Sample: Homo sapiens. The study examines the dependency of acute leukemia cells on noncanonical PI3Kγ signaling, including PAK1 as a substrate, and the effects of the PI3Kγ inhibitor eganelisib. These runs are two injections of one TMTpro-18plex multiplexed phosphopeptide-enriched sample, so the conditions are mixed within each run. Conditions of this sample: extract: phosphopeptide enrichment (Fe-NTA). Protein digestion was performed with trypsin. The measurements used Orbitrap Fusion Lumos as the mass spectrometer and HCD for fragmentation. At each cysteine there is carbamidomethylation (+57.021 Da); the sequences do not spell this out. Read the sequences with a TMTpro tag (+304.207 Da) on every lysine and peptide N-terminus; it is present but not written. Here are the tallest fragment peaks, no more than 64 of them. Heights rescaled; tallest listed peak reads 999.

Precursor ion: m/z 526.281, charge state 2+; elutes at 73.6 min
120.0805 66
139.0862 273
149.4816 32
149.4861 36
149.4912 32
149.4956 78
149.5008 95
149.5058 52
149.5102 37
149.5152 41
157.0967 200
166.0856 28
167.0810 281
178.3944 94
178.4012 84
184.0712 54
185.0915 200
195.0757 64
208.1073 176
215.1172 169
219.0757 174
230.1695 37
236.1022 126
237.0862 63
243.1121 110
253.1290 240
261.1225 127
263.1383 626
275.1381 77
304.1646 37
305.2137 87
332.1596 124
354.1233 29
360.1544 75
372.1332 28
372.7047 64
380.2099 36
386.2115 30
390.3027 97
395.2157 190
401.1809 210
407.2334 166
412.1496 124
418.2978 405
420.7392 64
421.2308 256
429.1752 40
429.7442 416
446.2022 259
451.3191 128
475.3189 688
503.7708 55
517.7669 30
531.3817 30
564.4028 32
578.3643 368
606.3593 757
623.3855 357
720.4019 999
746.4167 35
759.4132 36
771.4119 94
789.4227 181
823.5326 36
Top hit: LGMNS(-h2o)PF
Conf.: 0.90
PTMs: dehydration on S5; Molecular formula: C42[13C]7H75N9[15N]2O12S; Matched intensity: 54%; Protein match: Transmembrane protein 94 (TMEM94, Q12767); Observed mass: 1050.547 Da; Residues the ladder does not order: none
Identified fragments:
120.0805: immonium F
139.0862: internal S(-h2o)P-CO
166.0856: y1
167.0810: internal S(-h2o)P
184.0712: internal NS(-h2o)
263.1383: y2
305.2137: tag ion
332.1596: y3
372.1332: internal GMNS(-h2o)
390.3027: a1
418.2978: b1
429.1752: y4-NH3
446.2022: y4
475.3189: b2
517.7669: p-NH3++
578.3643: a3
606.3593: b3
720.4019: b4
771.4119: b5-H2O
789.4227: b5